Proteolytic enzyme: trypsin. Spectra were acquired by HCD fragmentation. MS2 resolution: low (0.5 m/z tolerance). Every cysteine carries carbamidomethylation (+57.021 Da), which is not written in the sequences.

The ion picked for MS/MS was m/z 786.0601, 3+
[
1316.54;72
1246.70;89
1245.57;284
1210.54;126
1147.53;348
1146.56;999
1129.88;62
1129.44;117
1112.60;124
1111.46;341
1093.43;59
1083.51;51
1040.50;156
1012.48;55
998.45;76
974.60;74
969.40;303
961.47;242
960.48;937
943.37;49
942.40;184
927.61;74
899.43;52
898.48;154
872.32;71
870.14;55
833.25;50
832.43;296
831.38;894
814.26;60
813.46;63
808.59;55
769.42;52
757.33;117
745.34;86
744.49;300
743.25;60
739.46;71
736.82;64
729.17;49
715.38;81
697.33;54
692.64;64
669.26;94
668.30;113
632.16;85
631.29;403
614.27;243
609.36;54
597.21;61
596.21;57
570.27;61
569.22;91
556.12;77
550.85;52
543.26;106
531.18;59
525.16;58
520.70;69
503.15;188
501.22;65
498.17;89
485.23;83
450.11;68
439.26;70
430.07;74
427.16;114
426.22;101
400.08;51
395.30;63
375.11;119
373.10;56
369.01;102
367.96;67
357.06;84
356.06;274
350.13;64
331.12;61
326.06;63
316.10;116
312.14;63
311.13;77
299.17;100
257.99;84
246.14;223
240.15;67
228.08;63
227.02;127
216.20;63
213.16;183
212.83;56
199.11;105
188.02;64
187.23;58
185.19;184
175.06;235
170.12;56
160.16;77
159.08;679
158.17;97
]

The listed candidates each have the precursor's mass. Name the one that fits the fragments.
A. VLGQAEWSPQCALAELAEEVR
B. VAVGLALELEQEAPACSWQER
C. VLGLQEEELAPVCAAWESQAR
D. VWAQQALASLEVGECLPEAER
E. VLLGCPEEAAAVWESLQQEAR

VLLGCPEEAAAVWESLQQEAR, choice E.

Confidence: secure, 99%
Annotation:
y1: 175.06
y2: 246.14
y3: 375.11
y4: 503.15
y5: 631.29
y5²⁺: 316.10
y6: 744.49
y7: 831.38
y8: 960.48
y9: 1146.56
y10: 1245.57
y11: 1316.54
b2: 213.16
b5: 543.26
b7: 769.42
b9: 969.40
b10: 1040.50
b10²⁺: 520.70
b11: 1111.46
b12: 1210.54
b17²⁺: 927.61
y1-NH3: 158.17
y7-H2O: 813.46
y8-H2O: 942.40
a2: 185.19
y4-H2O or b9²⁺: 485.23
y5-NH3 or y10-H2O²⁺: 614.27
b8 or y16-H2O²⁺: 898.48
y20²⁺ or y9-NH3: 1129.44
Imm-W: 159.08
y5+i: 632.16
y6+i: 745.34
y7+i: 832.43
y8-H2O+i: 943.37
y8+i: 961.47
b11+i: 1112.60
y9+i: 1147.53
y10+i: 1246.70